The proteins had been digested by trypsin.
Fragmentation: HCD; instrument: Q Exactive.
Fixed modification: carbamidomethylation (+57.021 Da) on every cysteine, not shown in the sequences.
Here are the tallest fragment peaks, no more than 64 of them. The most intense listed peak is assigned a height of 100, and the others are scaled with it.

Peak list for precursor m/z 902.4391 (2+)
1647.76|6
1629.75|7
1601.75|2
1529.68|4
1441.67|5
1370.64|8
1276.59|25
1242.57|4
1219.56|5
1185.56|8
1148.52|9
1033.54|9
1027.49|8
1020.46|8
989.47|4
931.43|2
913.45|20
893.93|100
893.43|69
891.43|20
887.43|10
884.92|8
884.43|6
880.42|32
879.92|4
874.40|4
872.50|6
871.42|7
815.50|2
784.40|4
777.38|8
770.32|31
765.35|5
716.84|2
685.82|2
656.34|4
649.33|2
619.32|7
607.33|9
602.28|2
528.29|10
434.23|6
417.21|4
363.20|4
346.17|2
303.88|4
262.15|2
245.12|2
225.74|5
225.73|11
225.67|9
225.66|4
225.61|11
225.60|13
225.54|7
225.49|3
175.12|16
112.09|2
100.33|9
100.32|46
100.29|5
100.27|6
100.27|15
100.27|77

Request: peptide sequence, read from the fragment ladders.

Precursor record: m/z 902.4391 | charge 2+ | neutral mass 1802.864 Da.

Take water plus a proton (19.018) as the start and read the y series from the C-terminus:
y1 175.12: +156.10 = R
y2 262.15: +87.03 = S
y3 363.20: +101.05 = T
y4 434.23: +71.03 = A
y6 619.32: +185.09 = possibly A + N, or G + Q (order not shown)
y8 777.38: +158.06 = possibly A + S, or G + T (order not shown)
y9 891.43: +114.05 = N
y10 1020.46: +129.03 = E
y11 1148.52: +128.06 = Q
y12 1219.56: +71.04 = A
y13 1276.59: +57.03 = G
Remainder from the last y ion to MH+: 527.28 = unidentified residues

In the b series, reading runs from the N-terminus and begins at a proton (1.007):
b? 528.29: +527.28 = unidentified residues
b? 656.34: +128.05 = possibly Q, or A + G (order not shown)
b? 784.40: +128.06 = Q
b? 913.45: +129.05 = E
b? 1027.49: +114.04 = N
b? 1185.56: +158.07 = possibly A + S, or G + T (order not shown)
b? 1242.57: +57.01 = G
b? 1370.64: +128.07 = Q
b? 1441.67: +71.03 = A
b? 1629.75: +188.08 = possibly G + M, or S + T (order not shown)
Between the last b ion and the whole peptide (MH+ - H2O): 156.11 = R

The steps fix [527.28]GAQEN[158.07]GQATSR, where a mass stands for residues that they leave open.

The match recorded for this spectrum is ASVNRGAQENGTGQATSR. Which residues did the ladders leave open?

ASVNR weighs 527.282, for the gap of 527.28.
GT weighs 158.069, for the gap of 158.07.
The peptide's calculated mass is 1802.862 Da.

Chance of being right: 99%
Peak annotations: 893.93 is p-NH3^2 | 893.43 is p-H2O^2 | 1276.59 is y13 | 913.45 is b9 | 891.43 is y9 | 175.12 is y1 | 528.29 is b5 | 1148.52 is y11 | 777.38 is y8 | 1370.64 is b14 | 1027.49 is b10 | 1020.46 is y10 | 1185.56 is b12 | 1629.75 is b17 | 619.32 is y6 | 434.23 is y4 | 1441.67 is b15 | 1219.56 is y12 | 765.35 is y15-NH3^2 | 784.40 is b8 | 363.20 is y3 | 1242.57 is b13 | 656.34 is b7 | 417.21 is y4-NH3 | 874.40 is y9-NH3 | 685.82 is b14^2 | 262.15 is y2 | 1601.75 is a17 | 346.17 is y3-NH3 | 245.12 is y2-NH3 | 716.84 is y14^2 | 112.09 is imm R-NH3 | 602.28 is y6-NH3